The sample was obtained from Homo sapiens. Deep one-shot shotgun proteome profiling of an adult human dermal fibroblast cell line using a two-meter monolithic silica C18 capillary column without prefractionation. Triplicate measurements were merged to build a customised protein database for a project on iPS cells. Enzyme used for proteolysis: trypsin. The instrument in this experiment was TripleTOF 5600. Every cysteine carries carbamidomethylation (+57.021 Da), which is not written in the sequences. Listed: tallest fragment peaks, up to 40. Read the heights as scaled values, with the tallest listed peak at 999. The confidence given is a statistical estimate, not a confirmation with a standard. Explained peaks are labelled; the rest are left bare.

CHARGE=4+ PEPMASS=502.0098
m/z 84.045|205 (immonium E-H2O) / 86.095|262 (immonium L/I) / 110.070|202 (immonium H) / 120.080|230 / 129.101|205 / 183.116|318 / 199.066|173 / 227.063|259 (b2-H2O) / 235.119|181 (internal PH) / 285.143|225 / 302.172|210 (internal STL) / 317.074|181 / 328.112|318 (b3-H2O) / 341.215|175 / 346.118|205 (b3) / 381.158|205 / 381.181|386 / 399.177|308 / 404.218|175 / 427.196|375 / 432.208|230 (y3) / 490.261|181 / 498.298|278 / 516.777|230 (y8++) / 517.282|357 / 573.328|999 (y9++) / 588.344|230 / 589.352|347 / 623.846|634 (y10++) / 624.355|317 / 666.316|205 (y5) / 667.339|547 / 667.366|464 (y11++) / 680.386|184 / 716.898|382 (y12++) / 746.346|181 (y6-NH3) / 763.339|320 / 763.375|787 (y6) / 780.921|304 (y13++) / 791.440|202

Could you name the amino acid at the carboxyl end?
The residue is arginine (R).

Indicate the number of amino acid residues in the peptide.
Number of residues: 17.

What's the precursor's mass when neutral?
Computed: 2004.010 Da. Method: (m/z − 1.00728) × 4.

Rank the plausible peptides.
EDTVQVSTLLRPPHCPR
Match confidence: 99%